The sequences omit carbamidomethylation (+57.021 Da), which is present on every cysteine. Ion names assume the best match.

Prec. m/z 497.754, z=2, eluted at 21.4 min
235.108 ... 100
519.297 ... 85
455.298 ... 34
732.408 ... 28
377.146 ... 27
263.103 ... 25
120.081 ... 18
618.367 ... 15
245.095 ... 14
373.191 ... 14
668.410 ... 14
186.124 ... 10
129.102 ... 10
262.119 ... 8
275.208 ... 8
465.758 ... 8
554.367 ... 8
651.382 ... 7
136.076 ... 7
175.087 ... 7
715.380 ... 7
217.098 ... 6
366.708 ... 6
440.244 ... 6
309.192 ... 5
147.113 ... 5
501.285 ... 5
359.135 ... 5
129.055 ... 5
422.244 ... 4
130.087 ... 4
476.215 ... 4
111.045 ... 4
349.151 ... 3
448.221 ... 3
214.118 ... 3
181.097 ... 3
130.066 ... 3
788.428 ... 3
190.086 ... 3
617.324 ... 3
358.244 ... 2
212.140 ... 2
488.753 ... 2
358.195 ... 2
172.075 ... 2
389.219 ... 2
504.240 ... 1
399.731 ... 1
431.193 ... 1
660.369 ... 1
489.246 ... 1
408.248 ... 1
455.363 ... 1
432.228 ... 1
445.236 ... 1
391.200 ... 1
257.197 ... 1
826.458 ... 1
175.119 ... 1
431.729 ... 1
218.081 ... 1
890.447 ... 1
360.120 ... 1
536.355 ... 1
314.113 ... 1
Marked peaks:
y1	147.113
y2	275.208
y3	422.244
y4	519.297
y5	618.367
y6	732.408
y6(2+)	366.708
y7(2+)	440.244
b2	263.103
b3	377.146
b4	476.215
y1-H2O	129.102
y1-NH3	130.087
y2-H2O	257.197
y3-CH4SO	358.244
y4-CH4SO	455.298
y4-H2O	501.285
y5-CH4SO	554.367
y6-CH4SO	668.410
y6-NH3	715.380
y6-NH3(2+)	358.195
y7-NH3(2+)	431.729
b2-H2O	245.095
b3-H2O	359.135
b3-NH3	360.120
a2	235.108
a3	349.151
a4	448.221
p-CH4SO(2+)	465.758
p-H2O(2+)	488.753
p-NH3(2+)	489.246
internal NV-CO	186.124
internal NV	214.118
internal FN	262.119
internal PM(+15.99)K	373.191
imm(F)	120.081
y7-NH3(2+) M+1	432.228
Peptide: DFNVPM(+15.99)KK, probability 0.99
PTMs: oxidation on M6; Explained intensity: 86%; Protein match: Phosphoglycerate kinase 2 (PGK2, P07205); Order not shown by the fragments: none

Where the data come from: The sample was prepared from Homo sapiens. Note that fragmentation was by HCD.